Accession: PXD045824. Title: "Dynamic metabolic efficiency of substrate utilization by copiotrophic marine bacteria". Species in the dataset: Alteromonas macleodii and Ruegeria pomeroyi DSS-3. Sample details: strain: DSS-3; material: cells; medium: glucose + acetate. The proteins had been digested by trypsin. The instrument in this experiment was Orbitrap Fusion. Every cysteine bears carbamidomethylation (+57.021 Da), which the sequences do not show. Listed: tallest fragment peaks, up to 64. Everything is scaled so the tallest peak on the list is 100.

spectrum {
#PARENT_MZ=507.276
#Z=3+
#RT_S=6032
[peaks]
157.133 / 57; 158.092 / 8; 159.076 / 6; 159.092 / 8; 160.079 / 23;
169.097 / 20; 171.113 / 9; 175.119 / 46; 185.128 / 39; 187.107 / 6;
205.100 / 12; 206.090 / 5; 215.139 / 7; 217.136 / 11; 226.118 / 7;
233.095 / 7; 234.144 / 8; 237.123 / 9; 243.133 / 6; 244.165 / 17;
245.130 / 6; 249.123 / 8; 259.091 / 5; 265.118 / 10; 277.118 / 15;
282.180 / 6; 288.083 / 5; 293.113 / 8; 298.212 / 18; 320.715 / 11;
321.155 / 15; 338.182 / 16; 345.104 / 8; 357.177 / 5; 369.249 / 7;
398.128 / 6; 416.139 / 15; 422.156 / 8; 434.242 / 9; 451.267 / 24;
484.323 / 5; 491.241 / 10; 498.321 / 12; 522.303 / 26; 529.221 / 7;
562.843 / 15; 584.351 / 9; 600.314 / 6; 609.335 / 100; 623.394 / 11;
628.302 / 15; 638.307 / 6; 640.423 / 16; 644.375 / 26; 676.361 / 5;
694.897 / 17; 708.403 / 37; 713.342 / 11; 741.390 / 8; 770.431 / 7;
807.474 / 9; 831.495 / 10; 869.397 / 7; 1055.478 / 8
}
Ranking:
- ALLAGDGDVVSAIYR, probability 0.99
Elemental formula: C67H110N18O22
Monoisotopic mass: 1518.8042 Da
Protein match: Formate dehydrogenase, iron-sulfur subunit, putative (SPO1795, Q5LSH3)
Location: 159-173
Species: Ruegeria pomeroyi
Assignments: 157.13 (a2); 158.09 (y1-NH3); 159.08 (int(SA)); 169.10 (int(VS-H2O)); 175.12 (y1); 185.13 (b2); 187.11 (int(VS)); 288.08 (int(DGD)); 298.21 (b3); 321.16 (y2-NH3); 338.18 (y2); 345.10 (int(GDGD)); 357.18 (int(LAGD)); 369.25 (b4); 434.24 (y3-NH3); 451.27 (y3); 522.30 (y4); 609.34 (y5); 708.40 (y6); 713.34 (b8); 807.47 (y7)